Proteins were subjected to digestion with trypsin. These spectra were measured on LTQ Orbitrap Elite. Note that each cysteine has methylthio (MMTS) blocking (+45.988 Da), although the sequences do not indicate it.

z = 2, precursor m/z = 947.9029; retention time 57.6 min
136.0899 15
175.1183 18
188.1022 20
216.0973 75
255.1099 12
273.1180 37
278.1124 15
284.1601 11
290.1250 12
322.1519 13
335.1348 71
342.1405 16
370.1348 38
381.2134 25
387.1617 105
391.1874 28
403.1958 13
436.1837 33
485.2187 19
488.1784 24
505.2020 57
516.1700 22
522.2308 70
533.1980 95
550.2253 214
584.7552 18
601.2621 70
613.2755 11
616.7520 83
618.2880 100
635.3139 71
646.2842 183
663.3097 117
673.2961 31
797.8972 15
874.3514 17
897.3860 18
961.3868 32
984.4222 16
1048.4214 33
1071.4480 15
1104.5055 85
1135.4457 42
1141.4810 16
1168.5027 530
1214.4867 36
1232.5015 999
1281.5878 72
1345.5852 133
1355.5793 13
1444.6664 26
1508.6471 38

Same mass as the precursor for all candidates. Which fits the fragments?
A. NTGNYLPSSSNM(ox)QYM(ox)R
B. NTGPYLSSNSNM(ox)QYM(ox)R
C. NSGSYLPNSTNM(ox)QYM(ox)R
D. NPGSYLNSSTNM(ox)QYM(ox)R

Select A (NTGNYLPSSSNM(ox)QYM(ox)R). Ion types: b and y; matched: 18 for A, 8 for B, 5 for C and 5 for D.

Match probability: 99%
Fragment assignments: y1 175.1183, a2 188.1022, b2 216.0973, b3-H2O 255.1099, b3 273.1180, int. NY 278.1124, y2 322.1519, int. GNY 335.1348, b4-NH3 370.1348, b4 387.1617, int. TGNY 436.1837, y3 485.2187, a5 522.2308, b5-NH3 533.1980, b5 550.2253, y10-CH4SO++ 584.7552, y4 613.2755, y10++ 616.7520, a6 635.3139, b6-NH3 646.2842, b6 663.3097, y11++ 673.2961, y6 874.3514, y7-CH4SO 897.3860, y7 961.3868, y8-CH4SO 984.4222, y8 1048.4214, y9-CH4SO 1071.4480, y9 1135.4457, y10-CH4SO 1168.5027, y10-H2O 1214.4867, y10 1232.5015, y11-CH4SO 1281.5878, y11 1345.5852, y12 1508.6471